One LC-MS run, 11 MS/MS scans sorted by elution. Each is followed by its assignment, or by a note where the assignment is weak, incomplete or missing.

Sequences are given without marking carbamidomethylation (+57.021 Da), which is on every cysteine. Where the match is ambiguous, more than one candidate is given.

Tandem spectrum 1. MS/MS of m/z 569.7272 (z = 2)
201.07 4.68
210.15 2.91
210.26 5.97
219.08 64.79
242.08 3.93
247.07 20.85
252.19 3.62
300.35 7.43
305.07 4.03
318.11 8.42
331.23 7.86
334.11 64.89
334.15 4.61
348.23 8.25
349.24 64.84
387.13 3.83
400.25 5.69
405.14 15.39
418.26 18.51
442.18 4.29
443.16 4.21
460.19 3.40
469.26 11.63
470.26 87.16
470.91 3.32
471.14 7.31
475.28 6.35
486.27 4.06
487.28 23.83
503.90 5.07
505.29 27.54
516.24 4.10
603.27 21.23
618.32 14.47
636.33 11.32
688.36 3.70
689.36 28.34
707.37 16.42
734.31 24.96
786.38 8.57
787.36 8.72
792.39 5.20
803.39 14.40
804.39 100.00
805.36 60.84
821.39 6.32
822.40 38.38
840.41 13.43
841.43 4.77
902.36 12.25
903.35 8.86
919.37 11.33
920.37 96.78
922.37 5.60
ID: SMDAMSS[Phospho]PTK[Label:2H(4)]
Confidence in the match: 0.98
Competing matches: nothing close
Explained intensity: 52%
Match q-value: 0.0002
From protein: Microtubule-actin cross-linking factor 1, isoforms 1/2/3/4/5 (MACF1, Q9UPN3)
Peaks accounted for: 201.07 (b(2)-H2O+), 219.08 (b(2)+), 247.07 (internal MD), 252.19 (y(2)+), 318.11 (internal MDA), 331.23 (y(3)-H2O+), 334.11 (b(3)+), 349.24 (y(3)+), 387.13 (b(4)-H2O+), 405.14 (b(4)+), 418.26 (y(4)-H3PO4+), 505.29 (y(5)-H3PO4+), 516.24 (y(4)+), 603.27 (y(5)+), 636.33 (y(6)-H3PO4+), 707.37 (y(7)-H3PO4+), 734.31 (y(6)+), 822.40 (y(8)-H3PO4+), 902.36 (y(8)-H2O+), 903.35 (y(8)-NH3+), 920.37 (y(8)+)

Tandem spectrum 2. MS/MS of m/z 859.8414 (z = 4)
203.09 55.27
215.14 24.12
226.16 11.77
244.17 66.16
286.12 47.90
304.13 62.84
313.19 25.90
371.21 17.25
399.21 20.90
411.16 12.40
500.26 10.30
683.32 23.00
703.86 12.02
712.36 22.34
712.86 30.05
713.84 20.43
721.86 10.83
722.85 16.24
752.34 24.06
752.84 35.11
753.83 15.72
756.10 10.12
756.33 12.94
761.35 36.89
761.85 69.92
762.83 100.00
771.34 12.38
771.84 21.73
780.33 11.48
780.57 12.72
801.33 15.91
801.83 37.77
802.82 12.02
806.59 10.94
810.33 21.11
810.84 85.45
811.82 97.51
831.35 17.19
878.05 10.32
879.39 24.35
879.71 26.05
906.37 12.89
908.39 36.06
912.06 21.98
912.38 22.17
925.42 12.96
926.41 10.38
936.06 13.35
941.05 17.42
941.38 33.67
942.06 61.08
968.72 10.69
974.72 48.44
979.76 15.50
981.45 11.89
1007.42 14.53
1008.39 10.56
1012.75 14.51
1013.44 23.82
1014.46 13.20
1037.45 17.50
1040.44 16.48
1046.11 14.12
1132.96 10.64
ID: MATLTSGGEKPNKDLES[Phospho]CS[Phospho]DDDNQGSKS[Phospho]PK
Confidence in the match: 0.25
Competing matches: MATLTS[Phospho]GGEKPNKDLES[Phospho]CSDDDNQGSKS[Phospho]PK (prob. 0.15); MATLTS[Phospho]GGEKPNKDLESCS[Phospho]DDDNQGSKS[Phospho]PK (prob. 0.10); another sequence or form (prob. 0.50)
Peaks accounted for (first sequence): 203.09 (b(2)+), 226.16 (y(2)-H2O+), 244.17 (y(2)+), 286.12 (b(3)-H2O+), 304.13 (b(3)+), 313.19 (y(3)-H3PO4+), 399.21 (b(4)-H2O+), 411.16 (y(3)+), 500.26 (b(5)-H2O+), 683.32 (y(6)+), 908.39 (y(8)-NH3+), 925.42 (y(8)+), 1040.44 (y(9)+)

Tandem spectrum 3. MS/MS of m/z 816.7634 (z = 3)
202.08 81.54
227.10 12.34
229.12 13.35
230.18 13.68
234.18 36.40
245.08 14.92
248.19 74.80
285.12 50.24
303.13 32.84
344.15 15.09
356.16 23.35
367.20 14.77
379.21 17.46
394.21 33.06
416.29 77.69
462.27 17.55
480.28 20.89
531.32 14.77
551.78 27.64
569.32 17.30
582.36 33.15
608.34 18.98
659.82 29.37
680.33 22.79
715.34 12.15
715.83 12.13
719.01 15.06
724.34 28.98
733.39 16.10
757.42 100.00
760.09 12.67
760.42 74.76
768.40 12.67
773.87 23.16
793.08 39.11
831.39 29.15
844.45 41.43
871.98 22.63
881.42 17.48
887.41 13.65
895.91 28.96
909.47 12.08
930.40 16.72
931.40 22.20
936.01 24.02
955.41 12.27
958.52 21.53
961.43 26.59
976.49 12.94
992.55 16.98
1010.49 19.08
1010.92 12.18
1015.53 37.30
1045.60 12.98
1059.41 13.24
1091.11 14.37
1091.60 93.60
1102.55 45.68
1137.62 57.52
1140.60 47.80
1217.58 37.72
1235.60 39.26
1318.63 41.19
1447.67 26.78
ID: APPTLQAETATK[Label:2H(4)]PQATSAPS[Phospho]PAPK[Label:2H(4)]
Confidence in the match: 0.85
Competing matches: another sequence or form (prob. 0.15)
Explained intensity: 33%
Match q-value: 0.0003
Peaks accounted for: 230.18 (y(2)-H2O+), 248.19 (y(2)+), 367.20 (b(4)+), 462.27 (b(5)-H2O+), 480.28 (b(5)+), 569.32 (y(12)-H3PO4++), 582.36 (y(6)-H3PO4+), 608.34 (b(6)+), 680.33 (y(6)+), 793.08 (y(23)+++), 871.98 (y(18)-H3PO4++), 909.47 (b(9)+), 936.01 (y(19)-H3PO4++), 976.49 (y(19)-NH3++), 992.55 (y(20)-H3PO4++), 1010.49 (y(10)+), 1091.60 (y(22)-H3PO4++), 1137.62 (y(12)-H3PO4+), 1140.60 (y(22)++), 1235.60 (y(12)+)

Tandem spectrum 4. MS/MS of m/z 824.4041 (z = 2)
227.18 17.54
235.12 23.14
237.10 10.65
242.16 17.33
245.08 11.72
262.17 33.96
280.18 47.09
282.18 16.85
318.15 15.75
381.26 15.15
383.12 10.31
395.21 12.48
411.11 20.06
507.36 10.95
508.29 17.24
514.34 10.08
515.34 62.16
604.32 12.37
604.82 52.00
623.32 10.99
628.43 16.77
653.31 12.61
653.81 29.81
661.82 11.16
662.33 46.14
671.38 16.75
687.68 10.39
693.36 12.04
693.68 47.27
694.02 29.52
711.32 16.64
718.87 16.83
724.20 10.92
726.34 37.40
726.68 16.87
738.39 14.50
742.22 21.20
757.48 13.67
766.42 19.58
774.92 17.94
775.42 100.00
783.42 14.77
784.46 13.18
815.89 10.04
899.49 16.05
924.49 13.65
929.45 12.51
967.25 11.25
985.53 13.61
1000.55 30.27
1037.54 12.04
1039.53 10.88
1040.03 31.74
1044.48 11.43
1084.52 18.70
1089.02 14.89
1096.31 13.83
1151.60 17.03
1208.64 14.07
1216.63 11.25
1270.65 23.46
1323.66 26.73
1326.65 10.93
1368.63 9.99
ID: LLDGPS[Phospho]TEK[Label:2H(4)]DLDEK[Label:2H(4)]
Confidence in the match: 0.95
Competing matches: nothing close
Explained intensity: 38%
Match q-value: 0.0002
From protein: Transcription elongation factor A protein 1 (TCEA1, P23193)
Peaks accounted for: 227.18 (b(2)+), 262.17 (y(2)-H2O+), 280.18 (y(2)+), 395.21 (y(3)+), 508.29 (y(4)+), 604.82 (y(11)-H3PO4++), 623.32 (y(5)+), 653.81 (y(11)++), 662.33 (y(12)-H3PO4++), 711.32 (y(12)++), 718.87 (y(13)-H3PO4++), 775.42 (precursor-H3PO4++), 815.89 (precursor-NH3++), 985.53 (y(8)+), 1151.60 (y(10)-H3PO4+), 1270.65 (b(12)-H3PO4+), 1323.66 (y(12)-H3PO4+), 1368.63 (b(12)+)

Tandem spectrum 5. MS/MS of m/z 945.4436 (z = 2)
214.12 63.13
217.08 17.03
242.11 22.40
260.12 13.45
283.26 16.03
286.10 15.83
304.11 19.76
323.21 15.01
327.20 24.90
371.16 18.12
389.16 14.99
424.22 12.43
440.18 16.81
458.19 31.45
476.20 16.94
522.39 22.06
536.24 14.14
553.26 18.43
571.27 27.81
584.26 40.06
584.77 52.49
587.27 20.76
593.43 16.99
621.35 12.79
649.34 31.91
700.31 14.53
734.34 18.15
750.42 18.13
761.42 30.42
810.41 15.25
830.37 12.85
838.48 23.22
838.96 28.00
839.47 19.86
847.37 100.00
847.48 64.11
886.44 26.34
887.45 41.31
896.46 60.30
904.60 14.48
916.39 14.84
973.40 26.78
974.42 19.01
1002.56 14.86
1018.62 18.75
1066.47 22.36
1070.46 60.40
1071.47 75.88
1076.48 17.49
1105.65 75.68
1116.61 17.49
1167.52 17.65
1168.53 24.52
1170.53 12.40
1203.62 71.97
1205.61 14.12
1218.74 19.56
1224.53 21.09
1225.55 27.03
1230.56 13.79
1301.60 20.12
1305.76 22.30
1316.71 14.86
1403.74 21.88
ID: TASESISNLS[Phospho]EAGS[Phospho]IK[Label:2H(4)]K[Label:2H(4)]
Confidence in the match: 0.98
Competing matches: nothing close
Explained intensity: 27%
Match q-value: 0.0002
From protein: CAP-Gly domain-containing linker protein 1 (CLIP1, P30622)
Peaks accounted for: 242.11 (b(3)-H2O+), 260.12 (b(3)+), 283.26 (y(2)+), 286.10 (internal SES-H2O), 304.11 (internal SES), 371.16 (b(4)-H2O+), 389.16 (b(4)+), 458.19 (b(5)-H2O+), 476.20 (b(5)+), 522.39 (y(5)-H3PO4+), 571.27 (b(6)-H2O+), 593.43 (y(6)-H3PO4+), 810.41 (y(15)-H3PO4++), 896.46 (precursor-H3PO4++), 1002.56 (y(9)-H3PO4+), 1116.61 (y(10)-H3PO4+), 1203.62 (y(11)-H3PO4+), 1301.60 (y(11)+), 1316.71 (y(12)-H3PO4+), 1403.74 (y(13)-H3PO4+)

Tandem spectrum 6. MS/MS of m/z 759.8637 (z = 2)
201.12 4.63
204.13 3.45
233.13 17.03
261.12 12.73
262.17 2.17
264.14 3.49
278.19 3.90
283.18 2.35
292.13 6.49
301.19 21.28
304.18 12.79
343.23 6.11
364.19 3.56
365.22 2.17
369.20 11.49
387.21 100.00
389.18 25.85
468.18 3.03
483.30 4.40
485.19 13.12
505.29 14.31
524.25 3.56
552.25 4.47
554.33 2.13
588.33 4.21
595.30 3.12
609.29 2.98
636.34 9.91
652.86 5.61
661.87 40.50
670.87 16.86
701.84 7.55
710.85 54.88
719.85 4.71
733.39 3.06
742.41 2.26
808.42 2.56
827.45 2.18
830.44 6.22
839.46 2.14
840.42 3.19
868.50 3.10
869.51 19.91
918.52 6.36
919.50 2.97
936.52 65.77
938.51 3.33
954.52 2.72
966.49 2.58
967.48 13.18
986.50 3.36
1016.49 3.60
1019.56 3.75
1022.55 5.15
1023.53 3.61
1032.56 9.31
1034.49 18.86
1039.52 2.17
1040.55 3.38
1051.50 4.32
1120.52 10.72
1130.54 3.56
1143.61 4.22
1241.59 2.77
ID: PYQYPALT[Phospho]PEQK[Label:2H(4)]
Confidence in the match: 0.80
Competing matches: another sequence or form (prob. 0.20)
Peaks accounted for: 233.13 (a(2)+), 261.12 (b(2)+), 262.17 (y(2)-NH3+), 389.18 (b(3)+), 505.29 (y(4)+), 524.25 (a(4)+), 552.25 (b(4)+), 588.33 (y(5)-H3PO4+), 869.51 (y(8)-H3PO4+), 967.48 (y(8)+), 1032.56 (y(9)-H3PO4+), 1130.54 (y(9)+), 1241.59 (y(10)-NH3+)

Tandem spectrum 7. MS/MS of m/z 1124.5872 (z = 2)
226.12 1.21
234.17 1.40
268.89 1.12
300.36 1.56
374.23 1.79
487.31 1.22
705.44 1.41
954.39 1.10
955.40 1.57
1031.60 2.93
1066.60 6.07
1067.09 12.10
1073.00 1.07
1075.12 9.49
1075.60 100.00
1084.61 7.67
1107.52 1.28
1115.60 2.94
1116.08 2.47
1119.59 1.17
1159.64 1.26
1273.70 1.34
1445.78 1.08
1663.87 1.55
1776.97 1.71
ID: R[Label:13C(6)]AAS[Phospho]LNYLNQPSAAPLQVSR[Label:13C(6)]
Confidence in the match: 0.90
Competing matches: nothing close
Explained intensity: 74%
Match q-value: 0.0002
From protein: Kinesin light chain 4 (KLC4, Q9NSK0)
Peaks accounted for: 226.12 (internal QP), 234.17 (b(2)+), 374.23 (b(4)-H3PO4+), 487.31 (b(5)-H3PO4+), 705.44 (y(6)+), 1031.60 (y(10)+), 1075.60 (precursor-H3PO4++), 1115.60 (precursor-H2O++), 1116.08 (precursor-NH3++), 1119.59 (b(10)-H3PO4+), 1159.64 (y(11)+), 1273.70 (y(12)+), 1445.78 (b(14)-H3PO4+), 1663.87 (y(15)+), 1776.97 (y(16)+)

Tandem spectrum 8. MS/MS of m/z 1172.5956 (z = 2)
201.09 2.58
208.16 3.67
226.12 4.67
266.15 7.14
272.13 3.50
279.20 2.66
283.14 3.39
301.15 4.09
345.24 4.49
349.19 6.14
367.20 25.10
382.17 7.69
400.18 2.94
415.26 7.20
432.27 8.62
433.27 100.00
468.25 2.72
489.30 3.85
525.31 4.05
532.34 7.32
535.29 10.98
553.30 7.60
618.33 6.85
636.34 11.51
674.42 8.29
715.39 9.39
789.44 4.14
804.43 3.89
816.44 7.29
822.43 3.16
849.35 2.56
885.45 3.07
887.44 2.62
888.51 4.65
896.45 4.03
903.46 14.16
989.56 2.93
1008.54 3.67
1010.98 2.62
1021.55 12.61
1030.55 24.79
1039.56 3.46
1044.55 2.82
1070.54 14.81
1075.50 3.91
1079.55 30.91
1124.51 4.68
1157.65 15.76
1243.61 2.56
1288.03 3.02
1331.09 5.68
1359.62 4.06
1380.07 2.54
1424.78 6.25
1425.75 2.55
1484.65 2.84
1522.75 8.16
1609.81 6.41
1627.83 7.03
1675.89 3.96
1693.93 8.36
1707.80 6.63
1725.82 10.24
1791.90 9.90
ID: SVPPATPATPTS[Phospho]PATVDAAVPGAGK[Label:2H(4)]
Confidence in the match: 0.90
Competing matches: SVPPATPATPT[Phospho]SPATVDAAVPGAGK[Label:2H(4)] (prob. 0.05)
Explained intensity: 62%
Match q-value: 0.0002
From protein: Phostensin (PPP1R18, Q6NYC8)
Peaks accounted for (first sequence): 208.16 (y(2)+), 226.12 (internal PGA), 266.15 (b(3)-H2O+), 279.20 (y(3)+), 283.14 (internal PGAG), 367.20 (internal PPAT), 433.27 (y(5)+), 525.31 (a(6)+), 532.34 (y(6)+), 535.29 (b(6)-H2O+), 553.30 (b(6)+), 674.42 (y(8)+), 789.44 (y(9)+), 804.43 (b(9)-H2O+), 822.43 (b(9)+), 887.44 (y(19)-H2O++), 888.51 (y(10)+), 896.45 (y(19)++), 989.56 (y(11)+), 1030.55 (y(23)-H3PO4++), 1070.54 (y(23)-H2O++), 1079.55 (y(23)++), 1157.65 (y(13)+), 1424.78 (y(16)-H3PO4+), 1522.75 (y(16)+), 1693.93 (y(19)-H3PO4+), 1791.90 (y(19)+)

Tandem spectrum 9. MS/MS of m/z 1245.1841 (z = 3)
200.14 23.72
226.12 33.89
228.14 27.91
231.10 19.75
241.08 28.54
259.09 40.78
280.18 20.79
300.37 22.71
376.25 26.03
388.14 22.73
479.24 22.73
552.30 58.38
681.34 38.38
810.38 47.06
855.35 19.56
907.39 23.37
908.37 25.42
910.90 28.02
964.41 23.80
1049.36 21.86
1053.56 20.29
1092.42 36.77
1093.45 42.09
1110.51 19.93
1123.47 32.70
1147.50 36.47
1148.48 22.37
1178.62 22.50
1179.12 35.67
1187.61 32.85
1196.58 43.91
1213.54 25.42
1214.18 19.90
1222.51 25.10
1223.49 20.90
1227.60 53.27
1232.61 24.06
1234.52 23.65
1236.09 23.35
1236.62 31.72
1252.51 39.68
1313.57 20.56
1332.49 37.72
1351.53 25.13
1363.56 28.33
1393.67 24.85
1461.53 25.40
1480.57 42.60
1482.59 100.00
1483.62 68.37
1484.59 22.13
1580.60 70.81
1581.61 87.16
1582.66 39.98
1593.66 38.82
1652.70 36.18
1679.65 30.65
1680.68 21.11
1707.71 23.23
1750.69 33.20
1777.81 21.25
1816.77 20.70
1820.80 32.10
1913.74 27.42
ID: GEK[Label:2H(4)]EEEEEEEEEINIYAVTEEES[Phospho]DEEGSQEK[Label:2H(4)]
Confidence in the match: 0.99
Competing matches: nothing close
Explained intensity: 58%
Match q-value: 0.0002
From protein: Pre-mRNA-splicing factor ISY1 homolog (ISY1, Q9ULR0)
Peaks accounted for: 200.14 (internal IN-CO), 228.14 (internal IN), 231.10 (internal TE), 241.08 (internal EE-H2O), 259.09 (internal EE), 280.18 (y(2)+), 388.14 (internal EEE), 552.30 (y(5)+), 681.34 (y(6)+), 810.38 (y(7)+), 907.39 (y(8)-H2O+), 908.37 (y(8)-NH3+), 910.90 (b(15)++), 964.41 (b(8)+), 1092.42 (y(9)+), 1093.45 (b(9)+), 1123.47 (y(10)-H3PO4+), 1222.51 (b(10)+), 1252.51 (y(11)-H3PO4+), 1332.49 (y(11)-H2O+), 1351.53 (b(11)+), 1461.53 (y(12)-H2O+), 1480.57 (b(12)+), 1482.59 (y(13)-H3PO4+), 1580.60 (y(13)+), 1581.61 (y(13)+ iso1), 1593.66 (b(13)+), 1652.70 (y(15)-H3PO4+), 1679.65 (y(14)+), 1707.71 (b(14)+), 1750.69 (y(15)+), 1820.80 (b(15)+), 1913.74 (y(16)+)

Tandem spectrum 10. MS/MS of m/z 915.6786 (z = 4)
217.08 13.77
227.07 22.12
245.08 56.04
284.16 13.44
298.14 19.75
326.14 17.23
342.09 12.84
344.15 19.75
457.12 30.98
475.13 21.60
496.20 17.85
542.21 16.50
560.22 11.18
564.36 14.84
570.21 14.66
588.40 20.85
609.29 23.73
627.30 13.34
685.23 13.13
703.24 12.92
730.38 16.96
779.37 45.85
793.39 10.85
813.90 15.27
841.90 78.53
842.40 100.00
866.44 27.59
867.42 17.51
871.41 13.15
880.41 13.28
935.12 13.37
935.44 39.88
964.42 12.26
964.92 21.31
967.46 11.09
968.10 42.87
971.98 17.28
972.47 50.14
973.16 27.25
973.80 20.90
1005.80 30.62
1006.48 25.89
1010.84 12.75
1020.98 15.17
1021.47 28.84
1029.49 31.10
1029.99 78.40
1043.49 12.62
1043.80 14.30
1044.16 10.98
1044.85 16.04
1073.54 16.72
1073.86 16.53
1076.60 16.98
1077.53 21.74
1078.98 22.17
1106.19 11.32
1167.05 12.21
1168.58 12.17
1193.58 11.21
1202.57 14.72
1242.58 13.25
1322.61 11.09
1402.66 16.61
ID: EDVSTLIGDDLASCK[Label:2H(4)]DETDESSK[Label:2H(4)]EET[Phospho]EPQVLK[Label:2H(4)]
Confidence in the match: 0.20
Competing matches: EDVSTLIGDDLASCK[Label:2H(4)]DETDESS[Phospho]K[Label:2H(4)]EETEPQVLK[Label:2H(4)] (prob. 0.15); EDVSTLIGDDLAS[Phospho]CK[Label:2H(4)]DETDESSK[Label:2H(4)]EETEPQVLK[Label:2H(4)] (prob. 0.15); EDVSTLIGDDLASCK[Label:2H(4)]DETDES[Phospho]SK[Label:2H(4)]EETEPQVLK[Label:2H(4)] (prob. 0.15); another sequence or form (prob. 0.35)
Peaks accounted for (first sequence): 217.08 (a(2)+), 227.07 (b(2)-H2O+), 245.08 (b(2)+), 326.14 (b(3)-H2O+), 344.15 (b(3)+), 588.40 (y(5)+), 627.30 (b(6)-H2O+), 968.10 (y(25)+++), 1005.80 (y(26)+++), 1043.49 (y(27)+++), 1106.19 (y(29)+++), 1167.05 (y(20)-H3PO4++), 1202.57 (y(21)-H3PO4++), 1242.58 (y(21)-H2O++), 1402.66 (y(25)-H3PO4++)

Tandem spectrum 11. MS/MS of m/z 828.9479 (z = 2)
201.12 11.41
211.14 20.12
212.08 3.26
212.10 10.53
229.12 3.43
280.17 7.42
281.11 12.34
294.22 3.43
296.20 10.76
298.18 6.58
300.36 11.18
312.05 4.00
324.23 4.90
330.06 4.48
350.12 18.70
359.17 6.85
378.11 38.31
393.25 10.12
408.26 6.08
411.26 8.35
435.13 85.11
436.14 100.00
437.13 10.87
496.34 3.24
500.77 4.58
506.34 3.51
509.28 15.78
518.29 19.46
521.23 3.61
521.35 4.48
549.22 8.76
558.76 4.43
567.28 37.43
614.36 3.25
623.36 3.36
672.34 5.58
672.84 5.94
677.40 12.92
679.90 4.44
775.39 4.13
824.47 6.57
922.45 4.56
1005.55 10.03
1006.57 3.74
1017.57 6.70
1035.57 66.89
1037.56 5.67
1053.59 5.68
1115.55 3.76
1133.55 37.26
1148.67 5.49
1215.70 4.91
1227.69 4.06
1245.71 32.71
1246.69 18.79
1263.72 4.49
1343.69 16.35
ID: ISLPLPNFSS[Phospho]LNLR[Label:13C(6)]
Confidence in the match: 0.55
Competing matches: ISLPLPNFS[Phospho]SLNLR[Label:13C(6)] (prob. 0.40)
From protein: Vimentin (VIM, P08670)
Peaks accounted for (first sequence): 201.12 (b(2)+), 211.14 (internal LP), 212.10 (internal PN), 280.17 (internal SLP-H2O), 294.22 (y(2)+), 296.20 (b(3)-H2O+), 298.18 (internal SLP), 324.23 (internal LPL), 359.17 (internal PNF), 393.25 (b(4)-H2O+), 408.26 (y(3)+), 411.26 (b(4)+), 506.34 (b(5)-H2O+), 518.29 (y(9)-H3PO4++), 521.35 (y(4)+), 558.76 (y(9)-NH3++), 567.28 (y(9)++), 623.36 (y(11)-H3PO4++), 672.34 (y(11)++), 672.84 (y(11)++ iso1), 677.40 (y(6)-H3PO4+), 679.90 (y(12)-H3PO4++), 775.39 (y(6)+), 824.47 (y(7)-H3PO4+), 922.45 (y(7)+), 1035.57 (y(9)-H3PO4+), 1115.55 (y(9)-H2O+), 1133.55 (y(9)+), 1148.67 (y(10)-H3PO4+), 1245.71 (y(11)-H3PO4+), 1343.69 (y(11)+)

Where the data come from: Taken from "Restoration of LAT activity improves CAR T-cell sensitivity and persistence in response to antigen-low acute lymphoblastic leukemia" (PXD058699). Species of origin: Homo sapiens. Recorded for this sample: strain: Jurkat (CD22BBz CAR clone) co-incubated with NALM6; material: cells; time: 15 min co-incubation; extract: phosphopeptides (TiO2 and Fe-NTA enrichment); fraction: high pH fraction 6. Proteins were digested with trypsin. MS/MS on Q Exactive HF-X, fragmentation by HCD.